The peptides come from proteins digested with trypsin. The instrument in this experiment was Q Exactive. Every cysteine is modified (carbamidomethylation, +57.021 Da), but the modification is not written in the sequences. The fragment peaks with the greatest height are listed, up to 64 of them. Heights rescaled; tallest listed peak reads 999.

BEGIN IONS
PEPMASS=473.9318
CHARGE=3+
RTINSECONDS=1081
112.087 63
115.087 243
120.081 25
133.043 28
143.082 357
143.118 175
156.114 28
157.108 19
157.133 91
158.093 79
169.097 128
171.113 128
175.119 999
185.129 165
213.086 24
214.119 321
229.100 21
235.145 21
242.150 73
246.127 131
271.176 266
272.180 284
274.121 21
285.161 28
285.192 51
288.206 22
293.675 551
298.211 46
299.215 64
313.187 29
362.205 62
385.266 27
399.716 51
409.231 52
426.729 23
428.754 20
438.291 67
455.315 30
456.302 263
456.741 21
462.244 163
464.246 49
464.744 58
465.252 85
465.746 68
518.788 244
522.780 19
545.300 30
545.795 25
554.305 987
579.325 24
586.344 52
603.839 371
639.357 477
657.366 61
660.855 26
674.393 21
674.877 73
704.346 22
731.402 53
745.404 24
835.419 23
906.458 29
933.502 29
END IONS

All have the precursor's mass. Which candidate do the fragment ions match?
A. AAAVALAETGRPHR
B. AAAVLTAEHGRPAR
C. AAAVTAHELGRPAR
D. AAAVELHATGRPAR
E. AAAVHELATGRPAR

A fits best.

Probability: 0.99
Peak labels: 112.087: imm R-NH3, 115.087: a2, 143.082: b2, 143.118: internal AV-CO, 157.108: y1-H2O, 157.133: internal AL-CO, 158.093: y1-NH3, 171.113: internal AV, 175.119: y1, 185.129: internal AL, 214.119: b3, 242.150: internal AAV, 285.192: a4, 313.187: b4, 362.205: y6^2, 409.231: y3, 426.729: y7^2, 462.244: y8^2, 518.788: y9^2, 545.300: y10-H2O^2, 554.305: y10^2, 603.839: y11^2, 639.357: y12^2, 674.877: y13^2, 835.419: y7-NH3, 906.458: y8-NH3